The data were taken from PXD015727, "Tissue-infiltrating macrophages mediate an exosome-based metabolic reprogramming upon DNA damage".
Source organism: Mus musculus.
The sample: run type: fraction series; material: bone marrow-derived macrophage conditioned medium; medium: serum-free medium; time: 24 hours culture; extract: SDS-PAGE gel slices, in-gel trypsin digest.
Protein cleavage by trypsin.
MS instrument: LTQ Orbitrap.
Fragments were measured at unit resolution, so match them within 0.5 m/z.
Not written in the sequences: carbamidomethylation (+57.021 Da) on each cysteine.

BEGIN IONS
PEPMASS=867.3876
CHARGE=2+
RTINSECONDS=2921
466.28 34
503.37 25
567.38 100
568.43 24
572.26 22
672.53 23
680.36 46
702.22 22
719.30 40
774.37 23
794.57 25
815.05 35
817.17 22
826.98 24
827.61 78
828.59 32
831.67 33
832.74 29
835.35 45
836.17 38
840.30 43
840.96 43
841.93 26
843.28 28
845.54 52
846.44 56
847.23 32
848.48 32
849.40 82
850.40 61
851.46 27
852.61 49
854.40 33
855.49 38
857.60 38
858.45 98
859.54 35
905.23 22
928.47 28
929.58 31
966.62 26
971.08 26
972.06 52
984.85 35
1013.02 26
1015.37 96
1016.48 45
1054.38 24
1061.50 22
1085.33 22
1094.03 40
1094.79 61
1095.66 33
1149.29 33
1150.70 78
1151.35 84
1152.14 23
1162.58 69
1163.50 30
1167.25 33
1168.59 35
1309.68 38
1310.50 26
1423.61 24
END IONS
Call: M[Oxidation]YNFFSTFITSGM[Oxidation]R (prob. 0.99)
Error: +1.0 ppm | Explained intensity: 34% | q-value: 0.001 | Protein match: Phospholipid transfer protein (Pltp, P55065) | Residues: 164-177 | Taxon: Mus musculus | Neutral mass: 1732.761 Da
Annotation: 466.28 (y4), 567.38 (y5), 568.43 (y5 isotope), 572.26 (b4), 680.36 (y6), 702.22 (b5-NH3), 719.30 (b5), 827.61 (y7), 828.59 (y7 isotope), 858.45 (p-H2O²⁺), 928.47 (y8), 1015.37 (y9), 1016.48 (y9 isotope), 1054.38 (b8), 1162.58 (y10), 1163.50 (y10 isotope), 1309.68 (y11), 1310.50 (y11 isotope), 1423.61 (y12)